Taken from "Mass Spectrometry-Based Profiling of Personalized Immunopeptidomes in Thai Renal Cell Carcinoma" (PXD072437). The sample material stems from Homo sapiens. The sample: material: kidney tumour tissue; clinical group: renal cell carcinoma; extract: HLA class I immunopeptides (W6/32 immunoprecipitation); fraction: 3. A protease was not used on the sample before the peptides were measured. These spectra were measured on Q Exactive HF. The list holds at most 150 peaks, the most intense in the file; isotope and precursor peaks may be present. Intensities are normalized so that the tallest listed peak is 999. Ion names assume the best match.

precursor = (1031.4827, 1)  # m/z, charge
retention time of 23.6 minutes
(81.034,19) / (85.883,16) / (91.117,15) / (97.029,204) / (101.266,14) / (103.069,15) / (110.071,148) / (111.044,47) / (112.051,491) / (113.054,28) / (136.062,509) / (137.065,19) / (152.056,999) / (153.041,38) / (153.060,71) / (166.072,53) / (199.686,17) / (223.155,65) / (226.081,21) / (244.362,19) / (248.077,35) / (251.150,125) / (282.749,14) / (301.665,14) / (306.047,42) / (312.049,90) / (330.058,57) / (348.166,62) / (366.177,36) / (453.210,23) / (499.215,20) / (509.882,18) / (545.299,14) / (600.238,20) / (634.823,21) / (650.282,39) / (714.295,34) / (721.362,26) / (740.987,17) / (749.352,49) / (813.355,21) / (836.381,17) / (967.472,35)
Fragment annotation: 251.150 -> b2 +HL | 366.177 -> b3 +D | 453.210 -> b4 +S | 600.238 -> b5 +M[+15.9949] | 714.295 -> b6 +N | 813.355 -> b7 +V | 749.352 -> b7-CH4SO | 223.155 -> a2 | 110.071 -> immonium H
Proposed peptide: HLDSM[+15.9949]NVSL (confidence 0.90)
Formula: C42H70N12O16S
Explained intensity: 14%
Backbone bonds with an ion: 6 of 8
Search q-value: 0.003
From protein: Intermembrane lipid transfer protein VPS13C (VPS13C, Q709C8)
Order not shown by the fragments: H1-L2, S8-L9